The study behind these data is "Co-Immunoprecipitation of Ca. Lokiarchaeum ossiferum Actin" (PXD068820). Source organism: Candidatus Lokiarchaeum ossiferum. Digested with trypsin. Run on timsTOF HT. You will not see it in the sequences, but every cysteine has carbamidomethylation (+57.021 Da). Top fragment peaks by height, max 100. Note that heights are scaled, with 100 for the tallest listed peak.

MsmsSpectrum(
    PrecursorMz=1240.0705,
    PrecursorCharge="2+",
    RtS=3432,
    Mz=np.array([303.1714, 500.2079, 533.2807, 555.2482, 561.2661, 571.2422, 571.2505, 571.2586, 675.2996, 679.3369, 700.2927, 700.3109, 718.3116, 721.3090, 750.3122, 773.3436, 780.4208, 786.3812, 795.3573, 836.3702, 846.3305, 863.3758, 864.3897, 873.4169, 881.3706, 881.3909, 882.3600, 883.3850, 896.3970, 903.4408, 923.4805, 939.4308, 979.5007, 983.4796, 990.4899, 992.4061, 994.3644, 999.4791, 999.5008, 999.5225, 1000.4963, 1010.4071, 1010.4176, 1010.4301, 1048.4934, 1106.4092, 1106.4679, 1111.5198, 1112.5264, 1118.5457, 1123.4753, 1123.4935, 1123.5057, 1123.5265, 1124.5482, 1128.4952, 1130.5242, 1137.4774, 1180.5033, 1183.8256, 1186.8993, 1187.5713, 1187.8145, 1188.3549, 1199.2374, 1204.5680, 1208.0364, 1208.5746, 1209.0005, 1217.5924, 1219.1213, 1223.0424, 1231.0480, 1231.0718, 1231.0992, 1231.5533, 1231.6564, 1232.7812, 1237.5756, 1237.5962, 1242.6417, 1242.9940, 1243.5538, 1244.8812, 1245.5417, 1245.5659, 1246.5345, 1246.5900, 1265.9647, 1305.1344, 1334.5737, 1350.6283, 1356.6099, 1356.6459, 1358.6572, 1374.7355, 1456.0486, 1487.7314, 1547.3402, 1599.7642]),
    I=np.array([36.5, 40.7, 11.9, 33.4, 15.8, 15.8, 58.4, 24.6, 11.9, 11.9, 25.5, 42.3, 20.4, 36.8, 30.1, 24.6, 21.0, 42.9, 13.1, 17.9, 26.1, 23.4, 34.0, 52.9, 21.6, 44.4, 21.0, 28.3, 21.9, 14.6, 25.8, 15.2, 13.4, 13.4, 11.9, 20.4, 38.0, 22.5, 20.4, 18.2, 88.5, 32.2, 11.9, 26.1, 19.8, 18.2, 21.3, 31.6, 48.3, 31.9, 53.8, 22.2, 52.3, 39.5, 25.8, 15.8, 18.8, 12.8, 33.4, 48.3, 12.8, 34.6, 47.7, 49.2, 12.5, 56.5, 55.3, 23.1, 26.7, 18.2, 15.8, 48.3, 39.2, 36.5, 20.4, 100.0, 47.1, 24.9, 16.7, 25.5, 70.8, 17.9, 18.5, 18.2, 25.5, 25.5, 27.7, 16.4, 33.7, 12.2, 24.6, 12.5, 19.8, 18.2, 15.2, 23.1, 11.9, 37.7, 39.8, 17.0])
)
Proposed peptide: EQQNAFYEILN(-17.03)M(+15.99)PNLNEEQR
How sure: moderate, 70%
Lower-ranked matches: EQQNAFYEILNM(+15.99)PN(-17.03)LNEEQR (very low, 5%); none of these (very low, 25%)
Neutral mass: 2478.126 Da
What each peak is for the first candidate: b4 at 500.2079 | y4 at 561.2661 | b5 at 571.2505 | y5 at 675.2996 | b6-18 at 700.3109 | b6 at 718.3116 | b7-18 at 863.3758 | b7 at 881.3706 | b8-18 at 992.4061 | y8 at 999.4791 | b8 at 1010.4176 | b9-17 at 1106.4679 | y18^2 at 1111.5198 | b9 at 1123.5057 | y9-18 at 1128.4952 | p-18^2 at 1231.0480 | p-17^2 at 1231.5533 | y10 at 1243.5538 | y11 at 1356.6099